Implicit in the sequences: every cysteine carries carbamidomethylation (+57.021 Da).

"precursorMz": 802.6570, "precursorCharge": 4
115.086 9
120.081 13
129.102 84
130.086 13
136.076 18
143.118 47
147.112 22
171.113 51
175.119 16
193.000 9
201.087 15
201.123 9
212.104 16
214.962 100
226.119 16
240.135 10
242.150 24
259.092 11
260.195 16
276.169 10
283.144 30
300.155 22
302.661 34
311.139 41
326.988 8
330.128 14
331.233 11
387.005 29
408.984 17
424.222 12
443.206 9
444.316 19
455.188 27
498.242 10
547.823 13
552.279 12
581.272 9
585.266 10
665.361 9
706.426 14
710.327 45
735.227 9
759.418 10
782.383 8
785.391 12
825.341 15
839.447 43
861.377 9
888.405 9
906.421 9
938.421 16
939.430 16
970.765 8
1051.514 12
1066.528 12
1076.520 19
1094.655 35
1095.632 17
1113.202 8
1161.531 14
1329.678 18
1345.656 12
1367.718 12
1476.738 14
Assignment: VAEELQKYDPQNDPNVTGDPYKTLFVAR
Estimated probability: 90%
Could also be: none found
Formula: C143H219N37O47
Theoretical neutral mass: 3206.5884 Da
Precursor mass error: +3.3 ppm
Bond coverage: 8 of 27
Ion assignments: 120.081 is imm. F | 136.076 is imm. Y | 143.118 is a2 | 171.113 is b2 | 175.119 is y1 | 300.155 is b3 | 330.128 is int(AEE) | 455.188 is int(DPQN) | 547.823 is y9++ | 706.426 is y6 | 839.447 is y15++ | 1066.528 is y19++ | 1076.520 is b9 | 1094.655 is y9 | 1367.718 is y12

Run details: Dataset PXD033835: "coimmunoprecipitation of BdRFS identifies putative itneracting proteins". The sample material stems from Brachypodium distachyon. Recorded for this sample: material: leaf; health: healthy; extract: co-immunoprecipitation eluate, in-gel trypsin digest. Proteolysis: trypsin. Which instrument and fragmentation? Q Exactive HF and HCD.